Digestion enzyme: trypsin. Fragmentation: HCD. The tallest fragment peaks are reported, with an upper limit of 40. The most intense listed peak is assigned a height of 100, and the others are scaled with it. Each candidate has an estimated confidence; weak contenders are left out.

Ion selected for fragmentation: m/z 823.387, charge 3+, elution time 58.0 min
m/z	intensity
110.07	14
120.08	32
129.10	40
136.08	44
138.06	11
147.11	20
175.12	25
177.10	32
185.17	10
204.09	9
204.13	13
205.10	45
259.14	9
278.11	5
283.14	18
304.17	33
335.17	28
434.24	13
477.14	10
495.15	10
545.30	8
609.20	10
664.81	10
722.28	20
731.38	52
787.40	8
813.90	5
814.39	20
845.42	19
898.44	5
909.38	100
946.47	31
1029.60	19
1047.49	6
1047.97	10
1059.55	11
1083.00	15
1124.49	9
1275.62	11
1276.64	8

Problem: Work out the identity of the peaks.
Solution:
120.08: imm F
129.10: y1-H2O
147.11: y1
177.10: a2
204.13: y2
205.10: b2
304.17: b3
335.17: y3
434.24: y4
731.38: y7
845.42: y8
946.47: y9
1047.49: y20 2+
1059.55: y10
1083.00: y21 2+
1124.49: b22-NH3 2+
1275.62: y12

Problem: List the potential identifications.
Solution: GFVASSKPSN[Deamidated]GC[Carbamidomethyl]SELTNPEAVMGK (confidence 99%)

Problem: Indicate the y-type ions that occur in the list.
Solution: y1, y2, y3, y4, y7, y8, y9, y10, y12, y20 and y21.